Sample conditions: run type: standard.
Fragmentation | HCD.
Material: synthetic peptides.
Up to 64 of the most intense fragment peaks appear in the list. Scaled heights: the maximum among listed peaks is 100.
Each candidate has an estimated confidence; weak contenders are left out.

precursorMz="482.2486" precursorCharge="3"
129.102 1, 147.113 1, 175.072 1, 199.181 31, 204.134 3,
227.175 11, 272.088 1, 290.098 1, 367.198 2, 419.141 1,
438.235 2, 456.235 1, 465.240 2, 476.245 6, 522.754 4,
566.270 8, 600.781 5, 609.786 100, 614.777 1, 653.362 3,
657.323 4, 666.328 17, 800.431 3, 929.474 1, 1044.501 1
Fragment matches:
y1-H2O+	129.102
y1+	147.113
int(SS)	175.072
a2+	199.181
y2+	204.134
b2+	227.175
int(SSD-H2O)	272.088
int(SSD)	290.098
y3+	367.198
int(SSDE)	419.141
y4+	438.235
y8-H2O++	456.235
y8++	465.240
p-H2O+++	476.245
y9++	522.754
y10++	566.270
y11-H2O++	600.781
y11++	609.786
y6+	653.362
y12-H2O++	657.323
y12++	666.328
y7+	800.431
y8+	929.474
y9+	1044.501
Putative peptide: LLSSDEFSKAYGK
Confidence: high
PTMs: none; Formula: C65H101N15O22; Theoretical neutral mass: 1443.7246 Da; Mass error: -0.4 ppm; Intensity explained: 99%; Cleavages seen: 11 of 12; Residues the ladder does not order: S8-K9